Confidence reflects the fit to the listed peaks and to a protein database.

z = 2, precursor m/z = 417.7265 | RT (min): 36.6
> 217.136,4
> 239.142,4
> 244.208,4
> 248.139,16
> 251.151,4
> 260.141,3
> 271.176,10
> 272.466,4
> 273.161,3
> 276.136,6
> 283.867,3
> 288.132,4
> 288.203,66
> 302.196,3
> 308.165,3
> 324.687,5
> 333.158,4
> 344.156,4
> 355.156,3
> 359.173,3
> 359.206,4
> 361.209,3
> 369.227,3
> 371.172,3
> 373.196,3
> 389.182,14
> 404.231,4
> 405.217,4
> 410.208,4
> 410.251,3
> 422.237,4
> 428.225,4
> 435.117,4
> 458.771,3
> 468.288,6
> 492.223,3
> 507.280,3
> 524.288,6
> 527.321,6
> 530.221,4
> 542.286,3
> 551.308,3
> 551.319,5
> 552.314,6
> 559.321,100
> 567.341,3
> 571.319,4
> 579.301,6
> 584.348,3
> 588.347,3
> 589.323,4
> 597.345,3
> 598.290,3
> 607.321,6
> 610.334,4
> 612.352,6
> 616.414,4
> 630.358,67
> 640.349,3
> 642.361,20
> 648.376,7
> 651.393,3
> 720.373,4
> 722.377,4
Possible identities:
1. [Carbamidomethyl]-FAGVDIR	0.80
Precursor neutral mass: 833.438 Da
Matched peaks:
> 217.136,4 (none)
> 239.142,4 (none)
> 244.208,4 (none)
> 248.139,16 (a_2)
> 251.151,4 (none)
> 260.141,3 (none)
> 271.176,10 (y_2-NH3)
> 272.466,4 (none)
> 273.161,3 (none)
> 276.136,6 (b_2)
> 283.867,3 (none)
> 288.132,4 (none)
> 288.203,66 (y_2)
> 302.196,3 (none)
> 308.165,3 (none)
> 324.687,5 (none)
> 333.158,4 (b_3)
> 344.156,4 (none)
> 355.156,3 (none)
> 359.173,3 (none)
> 359.206,4 (none)
> 361.209,3 (none)
> 369.227,3 (none)
> 371.172,3 (none)
> 373.196,3 (none)
> 389.182,14 (none)
> 404.231,4 (none)
> 405.217,4 (none)
> 410.208,4 (none)
> 410.251,3 (none)
> 422.237,4 (none)
> 428.225,4 (none)
> 435.117,4 (none)
> 458.771,3 (none)
> 468.288,6 (none)
> 492.223,3 (none)
> 507.280,3 (none)
> 524.288,6 (none)
> 527.321,6 (none)
> 530.221,4 (none)
> 542.286,3 (y_5-NH3)
> 551.308,3 (none)
> 551.319,5 (none)
> 552.314,6 (none)
> 559.321,100 (y_5)
> 567.341,3 (none)
> 571.319,4 (none)
> 579.301,6 (none)
> 584.348,3 (none)
> 588.347,3 (none)
> 589.323,4 (none)
> 597.345,3 (none)
> 598.290,3 (none)
> 607.321,6 (none)
> 610.334,4 (none)
> 612.352,6 (y_6-H2O)
> 616.414,4 (none)
> 630.358,67 (y_6)
> 640.349,3 (none)
> 642.361,20 (none)
> 648.376,7 (none)
> 651.393,3 (none)
> 720.373,4 (none)
> 722.377,4 (none)

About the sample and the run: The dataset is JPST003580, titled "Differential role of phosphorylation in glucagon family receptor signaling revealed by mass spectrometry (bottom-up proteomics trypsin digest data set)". Organism: Homo sapiens. Recorded for this sample: strain: FreeStyle 293-F; material: cells; treatment: vehicle (DMSO); time: 10 min. The sample was digested using trypsin.